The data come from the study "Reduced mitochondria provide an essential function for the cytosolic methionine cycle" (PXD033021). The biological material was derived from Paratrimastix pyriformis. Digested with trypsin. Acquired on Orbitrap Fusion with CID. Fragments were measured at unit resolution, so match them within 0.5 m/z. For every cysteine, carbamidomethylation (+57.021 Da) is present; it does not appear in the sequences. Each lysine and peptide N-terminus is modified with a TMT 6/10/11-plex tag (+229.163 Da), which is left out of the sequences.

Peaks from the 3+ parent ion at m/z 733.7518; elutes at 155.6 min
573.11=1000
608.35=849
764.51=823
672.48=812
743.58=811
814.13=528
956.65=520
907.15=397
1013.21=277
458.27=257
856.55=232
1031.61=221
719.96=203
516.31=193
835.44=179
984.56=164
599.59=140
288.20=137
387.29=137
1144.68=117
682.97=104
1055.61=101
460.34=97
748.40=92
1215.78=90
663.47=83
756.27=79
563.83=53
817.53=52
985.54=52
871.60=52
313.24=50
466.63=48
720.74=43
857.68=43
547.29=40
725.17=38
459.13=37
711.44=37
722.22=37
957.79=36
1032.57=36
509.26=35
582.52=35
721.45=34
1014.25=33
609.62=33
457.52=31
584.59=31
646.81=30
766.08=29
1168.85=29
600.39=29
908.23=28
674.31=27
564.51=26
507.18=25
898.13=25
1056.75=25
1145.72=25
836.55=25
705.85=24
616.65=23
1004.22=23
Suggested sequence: MVSSNSPVLAQLAVDAVLR
Reliability: confident, 99%
Next best: none
Mass error: +1.8 ppm | Share of listed intensity explained: 91% | Backbone bonds with an ion: 15 of 18 | Protein match: T-complex protein 1 subunit delta (PAPYR_8727, A0ABQ8UA52) | Protein positions: 153-171 | Protein's organism: Paratrimastix pyriformis | Residues whose order the peaks leave open: M1-V2, S4-N5, P7-V8
Peak labels:
mz,ion
288.20,y2
387.29,y3
458.27,y4
459.13,y4 13C
460.34,b2
516.31,b8++
547.29,b3
563.83,b9-H2O++
573.11,b9++
599.59,b10-H2O++
608.35,b10++
663.47,b11-H2O++
672.48,y6 or b11++
682.97,y13++
719.96,b12-H2O++
743.58,y7
748.40,b5
764.51,b13++
814.13,b14++
835.44,b6
836.55,b6 13C
856.55,y8
857.68,y8 13C
871.60,b15++
898.13,b16-H2O++
907.15,b16++
956.65,b17++
984.56,y9
985.54,y9 13C
1004.22,b18-H2O++
1013.21,b18++
1031.61,b8
1032.57,b8 13C
1055.61,y10
1056.75,y10 13C
1144.68,b9
1145.72,b9 13C
1168.85,y11
1215.78,b10